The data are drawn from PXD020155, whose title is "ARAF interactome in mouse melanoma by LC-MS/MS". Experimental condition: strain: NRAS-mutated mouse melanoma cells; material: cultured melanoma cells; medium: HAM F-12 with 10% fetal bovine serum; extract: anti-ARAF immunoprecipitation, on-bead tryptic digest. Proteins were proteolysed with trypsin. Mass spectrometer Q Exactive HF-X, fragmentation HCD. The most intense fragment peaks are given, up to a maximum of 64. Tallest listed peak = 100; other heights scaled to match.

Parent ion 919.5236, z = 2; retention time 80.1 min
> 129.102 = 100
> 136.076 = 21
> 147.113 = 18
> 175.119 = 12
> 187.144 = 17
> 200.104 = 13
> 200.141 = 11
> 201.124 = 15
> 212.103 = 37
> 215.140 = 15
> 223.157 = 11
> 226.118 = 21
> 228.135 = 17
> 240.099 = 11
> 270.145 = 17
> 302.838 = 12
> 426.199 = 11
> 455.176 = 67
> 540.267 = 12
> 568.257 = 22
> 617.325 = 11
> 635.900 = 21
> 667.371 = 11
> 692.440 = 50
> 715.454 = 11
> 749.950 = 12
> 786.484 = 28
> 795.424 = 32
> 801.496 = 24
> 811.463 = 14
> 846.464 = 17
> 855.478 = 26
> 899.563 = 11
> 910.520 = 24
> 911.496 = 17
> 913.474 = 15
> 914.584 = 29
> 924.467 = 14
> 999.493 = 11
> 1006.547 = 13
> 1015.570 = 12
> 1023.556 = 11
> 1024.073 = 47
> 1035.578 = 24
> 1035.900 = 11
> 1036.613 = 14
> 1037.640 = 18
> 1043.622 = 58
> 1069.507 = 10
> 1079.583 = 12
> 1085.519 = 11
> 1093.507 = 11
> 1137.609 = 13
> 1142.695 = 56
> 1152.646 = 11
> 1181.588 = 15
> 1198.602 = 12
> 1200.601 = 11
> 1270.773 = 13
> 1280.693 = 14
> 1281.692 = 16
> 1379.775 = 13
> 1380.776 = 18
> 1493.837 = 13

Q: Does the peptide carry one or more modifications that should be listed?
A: Yes, it is modified: cyclisation to pyroglutamate on the N-terminus.

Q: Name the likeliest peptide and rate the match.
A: [Gln->pyro-Glu]-QLDDLKVELSQLRVAK 99%

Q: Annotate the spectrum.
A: 129.10: y1-H2O | 147.11: y1 | 200.14: y2-H2O | 201.12: y2-NH3 | 455.18: b4 | 540.27: a5 | 568.26: b5 | 635.90: y11(2+) | 692.44: y12(2+) | 749.95: y13(2+) | 795.42: b7 | 801.50: y7 | 846.46: b15(2+) | 855.48: y15-NH3(2+) | 910.52: precursor-H2O(2+) | 914.58: y8 | 924.47: b8 | 1043.62: y9 | 1142.70: y10 | 1270.77: y11

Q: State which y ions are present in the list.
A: y1, y7, y8, y9, y10, y11, y12 and y13.

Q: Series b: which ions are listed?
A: b4, b5, b7, b8 and b15.